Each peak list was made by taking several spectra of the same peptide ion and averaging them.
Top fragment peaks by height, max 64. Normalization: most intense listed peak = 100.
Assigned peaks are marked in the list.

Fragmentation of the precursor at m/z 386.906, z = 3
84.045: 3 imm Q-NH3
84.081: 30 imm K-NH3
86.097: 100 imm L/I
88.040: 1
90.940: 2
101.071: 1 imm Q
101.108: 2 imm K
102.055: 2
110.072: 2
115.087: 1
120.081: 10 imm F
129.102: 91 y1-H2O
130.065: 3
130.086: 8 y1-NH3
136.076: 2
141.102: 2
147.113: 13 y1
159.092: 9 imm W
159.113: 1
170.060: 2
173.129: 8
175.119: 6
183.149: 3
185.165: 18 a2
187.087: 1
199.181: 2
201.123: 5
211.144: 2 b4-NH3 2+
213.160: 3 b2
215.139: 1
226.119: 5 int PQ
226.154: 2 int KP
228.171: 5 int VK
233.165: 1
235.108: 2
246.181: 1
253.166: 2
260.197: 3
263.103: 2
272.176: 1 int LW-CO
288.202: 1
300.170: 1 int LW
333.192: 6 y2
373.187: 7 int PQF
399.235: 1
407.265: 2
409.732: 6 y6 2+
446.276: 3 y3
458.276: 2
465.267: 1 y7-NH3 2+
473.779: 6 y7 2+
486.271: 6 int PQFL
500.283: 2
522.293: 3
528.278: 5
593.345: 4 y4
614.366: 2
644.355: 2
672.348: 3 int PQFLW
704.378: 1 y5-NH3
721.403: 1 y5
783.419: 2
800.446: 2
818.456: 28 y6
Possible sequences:
  LVKPQFLWK	0.99
Modifications: none
Elemental formula: C59H91N13O11
Theoretical neutral mass: 1157.6961 Da
Cleavages seen: 7 of 8
Protein: Probable 4-deoxy-4-formamido-L-arabinose-phosphoundecaprenol deformylase ArnD (arnD, P76472)
Position in protein: 52-60
Taxon: Escherichia coli
Order taken from the database: L1-V2

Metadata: This sample is of Escherichia coli origin. Acquired with HCD fragmentation.